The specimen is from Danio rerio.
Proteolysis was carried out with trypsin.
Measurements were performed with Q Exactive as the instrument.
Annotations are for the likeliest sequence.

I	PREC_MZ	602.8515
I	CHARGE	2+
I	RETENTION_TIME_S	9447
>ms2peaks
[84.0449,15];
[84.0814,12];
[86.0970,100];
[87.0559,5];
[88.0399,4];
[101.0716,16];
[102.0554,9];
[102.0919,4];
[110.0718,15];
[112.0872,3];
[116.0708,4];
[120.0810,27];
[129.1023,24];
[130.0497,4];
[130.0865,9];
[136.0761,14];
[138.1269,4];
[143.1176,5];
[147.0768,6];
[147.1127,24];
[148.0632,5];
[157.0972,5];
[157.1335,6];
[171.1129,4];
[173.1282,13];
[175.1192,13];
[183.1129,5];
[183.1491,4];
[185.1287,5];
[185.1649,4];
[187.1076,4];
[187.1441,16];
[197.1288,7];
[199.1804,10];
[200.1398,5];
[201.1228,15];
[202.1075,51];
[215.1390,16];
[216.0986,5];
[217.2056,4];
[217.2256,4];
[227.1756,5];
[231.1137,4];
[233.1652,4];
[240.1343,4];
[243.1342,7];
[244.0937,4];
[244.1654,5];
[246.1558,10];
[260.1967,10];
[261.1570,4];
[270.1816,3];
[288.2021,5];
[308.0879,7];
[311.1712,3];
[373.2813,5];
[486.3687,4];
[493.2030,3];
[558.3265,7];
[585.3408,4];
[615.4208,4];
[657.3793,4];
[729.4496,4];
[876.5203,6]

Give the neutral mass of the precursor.
1203.688 Da; that is (m/z − 1.00728) times 2.

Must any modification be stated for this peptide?
None.

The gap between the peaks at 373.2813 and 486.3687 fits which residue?
Measured gap 113.0874 versus residue mass 113.0841: a match to leucine or isoleucine (L/I).

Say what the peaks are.
86.0970 -> imm L/I, 120.0810 -> imm F, 129.1023 -> y1-18, 147.1127 -> y1, 101.0716 -> imm Q, 201.1228 -> b2, 84.0449 -> imm E-18, 173.1282 -> a2, 84.0814 -> imm K-17, 260.1967 -> y2, 130.0865 -> y1-17, 102.0554 -> imm E, 876.5203 -> y7, 373.2813 -> y3, 87.0559 -> imm N, 183.1129 -> b2-18, 729.4496 -> y6, 486.3687 -> y4, 311.1712 -> b3-18

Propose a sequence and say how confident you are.
1) LSQFNEILLK [secure, 99%]